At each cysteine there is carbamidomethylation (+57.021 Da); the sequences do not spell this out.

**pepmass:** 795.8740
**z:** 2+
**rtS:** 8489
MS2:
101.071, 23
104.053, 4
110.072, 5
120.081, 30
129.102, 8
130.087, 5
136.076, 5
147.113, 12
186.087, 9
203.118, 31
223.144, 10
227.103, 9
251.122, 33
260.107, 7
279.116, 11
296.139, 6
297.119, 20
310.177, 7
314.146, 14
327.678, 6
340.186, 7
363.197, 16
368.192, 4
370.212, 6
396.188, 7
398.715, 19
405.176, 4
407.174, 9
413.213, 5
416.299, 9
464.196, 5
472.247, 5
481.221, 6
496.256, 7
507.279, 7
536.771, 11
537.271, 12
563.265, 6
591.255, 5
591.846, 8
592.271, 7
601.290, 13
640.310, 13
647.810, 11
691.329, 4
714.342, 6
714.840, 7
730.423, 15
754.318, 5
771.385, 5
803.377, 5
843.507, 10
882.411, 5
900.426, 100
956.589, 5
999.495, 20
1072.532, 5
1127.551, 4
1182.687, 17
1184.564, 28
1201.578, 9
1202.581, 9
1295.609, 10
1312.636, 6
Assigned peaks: 101.07 [Imm-Q], 104.05 [Imm-M], 120.08 [Imm-F], 129.10 [y1-H2O], 130.09 [y1-NH3], 136.08 [Imm-Y], 147.11 [y1], 186.09 [QG internal], 251.12 [a2], 260.11 [MQ internal], 279.12 [b2], 310.18 [y2], 314.15 [QGQ internal], 405.18 [PYGS internal], 407.17 [b3], 413.21 [QGQV internal], 464.20 [b4], 496.26 [y3], 591.26 [PYGSW internal], 640.31 [y5], 647.81 [y11-H2O++], 691.33 [b6], 754.32 [PYGSWY internal], 803.38 [y6], 882.41 [y7-H2O], 900.43 [y7], 999.50 [y8], 1127.55 [y9], 1184.56 [y10], 1295.61 [y11-NH3], 1312.64 [y11]
Proposed peptides:
1. FMQGQVPYGSWYK, probability 99%
Mods: none | Elemental formula: C76H103N17O19S | Theoretical neutral mass: 1589.7337 Da | Mass error: -0.1 ppm | Explained intensity: 57% | Source protein: Sulfotransferase 1E1 (SULT1E1, P49888) | Observed mass: 1589.733 Da
Likely also present: VRGGHFAAFEEPELLAQDIRK/3 at m/z 795.09, with 416.30 [y3], 507.28 [b5], 730.42 [y6], 843.51 [y7], 956.59 [y8], 1072.53 [b10], 1182.69 [y10], 1201.58 [b11]

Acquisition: Organism: Homo sapiens. Conditions of this sample: method: Q Exactive, LC-MS/MS. Proteins were cut into peptides with trypsin. Note that fragmentation was by HCD.